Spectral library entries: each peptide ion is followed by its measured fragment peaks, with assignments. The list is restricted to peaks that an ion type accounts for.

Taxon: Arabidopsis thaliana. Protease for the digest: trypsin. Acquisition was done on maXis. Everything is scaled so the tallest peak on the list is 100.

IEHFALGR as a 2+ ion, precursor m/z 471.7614
215.1148	6	y2-NH3
219.1119	10	internal FA
232.1416	5	y2
249.0972	17	internal EH-H2O
257.1394	11	internal HF-CO
267.1082	8	internal EH
285.1351	6	internal HF
328.1963	23	y3-NH3
332.1969	5	internal FAL
345.2244	15	y3
350.6988	17	y6 2+
362.1800	7	b3-H2O
380.1922	10	b3
399.2346	7	y4-NH3
416.2610	59	y4
469.2537	6	internal HFAL
563.3302	100	y5
700.3903	27	y6
Match probability: 99%